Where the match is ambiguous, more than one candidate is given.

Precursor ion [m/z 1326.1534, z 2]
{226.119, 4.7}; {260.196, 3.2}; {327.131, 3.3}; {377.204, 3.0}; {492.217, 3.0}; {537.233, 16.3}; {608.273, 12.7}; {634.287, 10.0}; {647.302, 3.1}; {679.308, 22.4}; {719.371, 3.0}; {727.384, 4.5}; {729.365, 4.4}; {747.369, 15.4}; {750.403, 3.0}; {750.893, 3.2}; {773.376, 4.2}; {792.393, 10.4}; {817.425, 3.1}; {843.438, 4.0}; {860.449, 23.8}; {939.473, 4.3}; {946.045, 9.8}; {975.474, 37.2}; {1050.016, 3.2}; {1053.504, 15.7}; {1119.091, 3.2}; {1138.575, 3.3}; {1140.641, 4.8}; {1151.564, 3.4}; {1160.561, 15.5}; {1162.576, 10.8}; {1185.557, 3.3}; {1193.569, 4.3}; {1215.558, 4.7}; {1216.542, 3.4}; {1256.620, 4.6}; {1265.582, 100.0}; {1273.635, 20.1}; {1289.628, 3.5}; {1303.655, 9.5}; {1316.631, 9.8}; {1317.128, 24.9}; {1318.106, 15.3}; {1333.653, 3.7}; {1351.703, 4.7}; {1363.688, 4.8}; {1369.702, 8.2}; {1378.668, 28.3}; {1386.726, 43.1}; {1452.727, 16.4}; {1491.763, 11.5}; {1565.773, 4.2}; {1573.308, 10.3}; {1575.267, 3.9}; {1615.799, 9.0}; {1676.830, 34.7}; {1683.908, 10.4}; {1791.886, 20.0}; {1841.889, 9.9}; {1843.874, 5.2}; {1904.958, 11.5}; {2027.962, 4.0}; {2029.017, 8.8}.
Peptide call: KDDQFLLDGQLLPDNFIAAC(+57.02)TEK
Certainty: almost certain, 99%
Mods: carbamidomethylation on C20
Error: -1.0 ppm
Explained intensity: 66%
Cleavages seen: 14 of 22
From protein: S-formylglutathione hydrolase (ESD, P10768)
Protein positions: 224-246
Interpreted peaks:
ion	m/z
b2-H2O	226.119
int PDN	327.131
y3	377.204
y4	537.233
y5	608.273
b5	634.287
y6	679.308
a6	719.371
b6-H2O	729.365
b6	747.369
y7	792.393
b7	860.449
y8	939.473
b8	975.474
y9	1053.504
y20-NH3²⁺	1138.575
b10	1160.561
b11-NH3	1256.620
y11	1265.582
b11	1273.635
b12-NH3	1369.702
y12	1378.668
b12	1386.726
y13	1491.763
y15	1676.830
b16-H2O	1841.889
y17	1904.958

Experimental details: The sample comes from Homo sapiens. Sample conditions: run type: fraction series; material: cell lysate tryptic digest; method: 2D SCX-RP UHPLC-MS/MS, long gradients; fraction: SCX 50 mM salt step. Fragmentation method: HCD.